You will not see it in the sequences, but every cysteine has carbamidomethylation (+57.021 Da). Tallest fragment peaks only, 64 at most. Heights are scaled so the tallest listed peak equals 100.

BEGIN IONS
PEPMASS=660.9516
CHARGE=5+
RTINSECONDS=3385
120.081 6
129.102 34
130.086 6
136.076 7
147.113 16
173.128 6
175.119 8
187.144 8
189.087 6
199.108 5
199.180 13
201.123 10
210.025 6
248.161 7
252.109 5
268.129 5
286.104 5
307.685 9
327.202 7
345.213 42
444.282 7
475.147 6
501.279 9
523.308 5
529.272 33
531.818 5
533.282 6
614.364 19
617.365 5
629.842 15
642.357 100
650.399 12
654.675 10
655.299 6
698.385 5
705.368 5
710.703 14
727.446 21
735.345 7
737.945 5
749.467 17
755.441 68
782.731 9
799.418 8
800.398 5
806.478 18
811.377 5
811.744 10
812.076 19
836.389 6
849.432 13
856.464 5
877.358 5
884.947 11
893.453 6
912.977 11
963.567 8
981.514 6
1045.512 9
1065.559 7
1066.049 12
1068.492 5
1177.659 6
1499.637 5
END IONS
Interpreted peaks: immonium F = 120.081; y1-H2O+ = 129.102; y1-NH3+ = 130.086; y1+ = 147.113; int(IS-CO) = 173.128; int(ST) = 189.087; int(PT) = 199.108; int(IS) = 201.123; y2+ = 248.161; int(HN) = 252.109; y3-H2O+ = 327.202; y3+ = 345.213; y4+ = 444.282; a5+ = 501.279; y9-NH3++ = 523.308; b5+ = 529.272; y9++ = 531.818; y14+++ = 533.282; a6+ = 614.364; b6+ = 642.357; y17+++ = 654.675; y12++ = 698.385; y19+++ = 710.703; a7+ = 727.446; b7+ = 755.441; y21+++ = 782.731; y14++ = 799.418; y7+ = 806.478; y22+++ = 811.744; y22+++ iso1 = 812.076; y23+++ = 849.432; y16++ = 912.977; y17++ = 981.514; y19++ = 1065.559; y10+ = 1177.659
First choice: GRESVLIISTDPAHNISDAFDQKFSKVPTK [99%]
Chemical formula: C146H234N40O47 | Theoretical neutral mass: 3299.7150 Da | Mass error: +2.0 ppm | Explained intensity: 72% | Protein match: ATPase GET3 (GET3, O43681) | Location: 64-93

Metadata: The biological source of the sample is Homo sapiens. Experimental condition: clinical group: histologically normal; time: fetal; material: ovary; extract: basic reversed-phase peptide fractionation; method: basic reversed-phase fractionation, LTQ Orbitrap Elite; fraction: 17. The proteins were cleaved with trypsin. Ions fragmented via HCD.